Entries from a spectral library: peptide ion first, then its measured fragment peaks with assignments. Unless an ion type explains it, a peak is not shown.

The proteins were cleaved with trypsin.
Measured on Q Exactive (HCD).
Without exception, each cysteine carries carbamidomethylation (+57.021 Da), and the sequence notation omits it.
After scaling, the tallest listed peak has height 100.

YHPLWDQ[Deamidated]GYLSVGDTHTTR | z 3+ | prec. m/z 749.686
136.075   42 (imm(Y))
159.091   17 (imm(W))
175.118   10 (y1)
183.149   19 (int PL-CO)
211.144   17 (int PL)
273.134   24 (a2)
301.129   100 (b2)
377.214   11 (y3)
394.187   7 (y7 2+)
397.223   7 (int PLW)
443.720   8 (y8 2+)
487.241   6 (y9 2+)
514.274   8 (y4)
615.320   38 (y5)
641.291   7 (int PLWDQ[Deamidated])
698.315   8 (int PLWDQ[Deamidated]G)
730.345   9 (y6)
787.367   62 (y7)
812.363   5 (b6)
886.434   23 (y8)
973.468   61 (y9)
973.958   8 (y17 2+)
998.433   25 (b8)
1086.553   27 (y10)
1133.496   6 (a9)
1161.499   20 (b9)
1249.614   6 (y11)
1306.642   14 (y12)
1435.674   7 (y13)
1550.697   9 (y14)
P(correct): 98%

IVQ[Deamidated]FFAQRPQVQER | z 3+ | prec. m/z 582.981
120.081   21 (imm(F))
158.093   4 (y1-NH3)
175.119   26 (y1)
185.165   61 (a2)
201.123   5 (int VQ[Deamidated]-CO)
213.159   24 (b2)
229.118   8 (int VQ[Deamidated])
249.123   8 (int Q[Deamidated]F-CO)
277.117   5 (int Q[Deamidated]F)
342.202   5 (b3)
456.757   4 (y7 2+)
520.784   6 (y8 2+)
531.284   3 (y4)
556.301   18 (y9 2+)
629.835   29 (y10 2+)
703.369   49 (y11 2+)
756.400   19 (y6)
758.884   11 (y12-H2O 2+)
759.384   15 (y12-NH3 2+)
767.889   100 (y12 2+)
817.427   27 (y13 2+)
895.469   5 (y7-NH3)
1023.528   4 (y8-NH3)
1094.560   3 (y9-NH3)
P(correct): 99%